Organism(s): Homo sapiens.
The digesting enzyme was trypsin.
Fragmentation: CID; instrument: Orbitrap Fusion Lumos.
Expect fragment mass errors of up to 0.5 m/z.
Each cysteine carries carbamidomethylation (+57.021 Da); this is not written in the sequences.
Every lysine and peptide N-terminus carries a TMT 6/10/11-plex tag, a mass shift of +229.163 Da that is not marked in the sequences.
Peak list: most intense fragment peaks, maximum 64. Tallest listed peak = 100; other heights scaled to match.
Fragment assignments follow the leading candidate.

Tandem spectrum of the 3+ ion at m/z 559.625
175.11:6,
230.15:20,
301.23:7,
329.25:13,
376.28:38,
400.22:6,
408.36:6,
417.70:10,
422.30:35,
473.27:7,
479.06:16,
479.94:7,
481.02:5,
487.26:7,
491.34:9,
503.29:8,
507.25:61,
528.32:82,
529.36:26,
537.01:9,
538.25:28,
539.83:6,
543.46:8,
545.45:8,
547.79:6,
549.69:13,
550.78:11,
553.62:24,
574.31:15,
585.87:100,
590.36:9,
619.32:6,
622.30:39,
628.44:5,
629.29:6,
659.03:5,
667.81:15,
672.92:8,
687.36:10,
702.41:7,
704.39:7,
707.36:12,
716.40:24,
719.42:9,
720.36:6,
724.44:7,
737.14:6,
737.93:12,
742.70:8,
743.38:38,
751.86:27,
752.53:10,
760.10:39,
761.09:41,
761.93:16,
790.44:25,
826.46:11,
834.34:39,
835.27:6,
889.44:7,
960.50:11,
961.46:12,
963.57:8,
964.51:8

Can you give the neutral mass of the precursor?
(m/z − 1.00728) × 3 = 1675.853 Da.

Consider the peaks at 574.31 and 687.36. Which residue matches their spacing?
The gap amounts to 113.05; the matching residue is leucine or isoleucine (L/I) at residue mass 113.08.

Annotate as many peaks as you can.
175.11 y1; 417.70 y8^2+; 422.30 b5^2+; 503.29 b2; 507.25 y5; 528.32 b7^2+; 553.62 parent-H2O^3+; 574.31 b3; 585.87 b8^2+; 622.30 y6; 629.29 b9^2+; 667.81 y12^2+; 672.92 b10^2+; 687.36 b4; 707.36 b11-H2O^2+; 716.40 b11^2+; 737.14 y7; 751.86 b12^2+; 826.46 b5-NH3; 834.34 y8; 835.27 y8 M+1

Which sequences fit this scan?
1) LCALRPDDSSSAR	99%